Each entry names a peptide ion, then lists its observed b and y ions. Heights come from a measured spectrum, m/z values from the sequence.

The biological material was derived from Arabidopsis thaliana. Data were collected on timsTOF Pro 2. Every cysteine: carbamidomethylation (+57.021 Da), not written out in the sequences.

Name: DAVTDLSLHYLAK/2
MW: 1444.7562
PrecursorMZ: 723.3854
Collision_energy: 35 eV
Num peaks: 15
286.140 53 b_3
331.234 54 y_3
494.297 28 y_4
502.214 28 b_5
615.298 42 b_6
631.356 100 y_5
744.440 37 y_6
831.472 54 y_7
944.556 49 y_8
952.473 29 b_9
1059.583 19 y_9
1115.537 9 b_10
1160.631 20 y_10
1228.621 21 b_11
1259.699 35 y_11

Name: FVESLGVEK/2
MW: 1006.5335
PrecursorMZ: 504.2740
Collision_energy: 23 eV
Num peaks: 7
247.144 56 b_2
432.245 22 y_4
545.329 42 y_5
632.361 38 y_6
633.324 28 b_6
761.404 100 y_7
860.472 61 y_8

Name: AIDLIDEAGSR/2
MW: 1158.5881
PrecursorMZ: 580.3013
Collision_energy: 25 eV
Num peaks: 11
300.155 74 b_3
390.210 51 y_4
413.239 91 b_4
519.252 31 y_5
526.324 45 b_5
634.279 100 y_6
641.350 23 b_6
747.363 39 y_7
841.430 35 b_8
860.447 52 y_8
975.474 51 y_9

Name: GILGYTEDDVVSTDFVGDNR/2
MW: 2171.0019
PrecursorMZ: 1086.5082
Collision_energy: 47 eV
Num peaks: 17
341.218 58 b_4
461.210 97 y_4
504.282 7 b_5
560.279 100 y_5
605.329 56 b_6
707.347 75 y_6
822.374 67 y_7
923.422 57 y_8
964.426 35 b_9
1010.454 71 y_9
1063.494 71 b_10
1109.522 43 y_10
1162.563 58 b_11
1323.618 42 y_12
1438.645 34 y_13
1465.669 57 b_14
1567.687 68 y_14

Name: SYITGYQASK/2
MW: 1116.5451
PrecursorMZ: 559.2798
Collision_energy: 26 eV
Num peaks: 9
251.103 65 b_2
305.182 61 y_3
364.187 39 b_3
465.234 68 b_4
522.256 5 b_5
596.304 32 y_5
653.325 65 y_6
754.373 100 y_7
867.457 89 y_8

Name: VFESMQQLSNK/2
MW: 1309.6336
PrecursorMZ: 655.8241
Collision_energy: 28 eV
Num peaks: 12
247.144 100 b_2
461.272 73 y_4
463.219 64 b_4
589.330 63 y_5
717.389 89 y_6
848.429 53 y_7
850.376 96 b_7
935.461 32 y_8
963.460 6 b_8
1050.492 16 b_9
1064.504 88 y_9
1164.535 42 b_10

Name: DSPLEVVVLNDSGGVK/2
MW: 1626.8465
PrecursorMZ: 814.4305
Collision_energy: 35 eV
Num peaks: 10
562.283 76 y_6
641.314 100 b_6
676.326 73 y_7
740.383 79 b_7
789.410 48 y_8
839.451 65 b_8
888.479 83 y_9
987.547 69 y_10
1086.615 43 y_11
1215.658 42 y_12

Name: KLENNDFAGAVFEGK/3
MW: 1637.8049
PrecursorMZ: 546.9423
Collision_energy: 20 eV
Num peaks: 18
333.177 69 y_3
357.674 58 b_6^2
371.229 46 b_3
480.245 74 y_4
495.238 47 b_9^2
520.756 49 y_10^2
579.314 58 y_5
580.291 49 b_11^2
599.315 21 b_5
650.351 9 y_6
707.372 100 y_7
714.342 73 b_6
778.409 72 y_8
861.410 40 b_7
925.478 27 y_9
932.447 9 b_8
989.469 32 b_9
1060.506 18 b_10

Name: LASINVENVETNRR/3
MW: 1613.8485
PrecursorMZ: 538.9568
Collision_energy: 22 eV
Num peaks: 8
272.160 68 b_3
546.311 45 y_4
558.791 75 y_9^2
615.813 90 y_10^2
672.355 90 y_11^2
715.871 100 y_12^2
751.390 84 y_13^2
888.465 44 y_7

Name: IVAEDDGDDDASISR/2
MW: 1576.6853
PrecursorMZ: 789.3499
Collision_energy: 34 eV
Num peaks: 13
213.160 100 b_2
413.239 61 b_4
462.267 70 y_4
528.266 58 b_5
533.304 71 y_5
643.293 47 b_6
648.331 59 y_6
930.369 34 b_9
935.406 6 y_9
1050.433 59 y_10
1165.460 49 y_11
1294.503 46 y_12
1365.540 75 y_13

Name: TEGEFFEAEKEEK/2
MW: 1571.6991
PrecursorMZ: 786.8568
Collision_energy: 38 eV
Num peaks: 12
288.119 57 b_3
405.198 7 y_3
417.162 41 b_4
533.293 100 y_4
564.230 38 b_5
662.336 77 y_5
733.373 66 y_6
862.415 19 y_7
1009.484 42 y_8
1040.421 40 b_9
1156.552 28 y_9
1342.616 30 y_11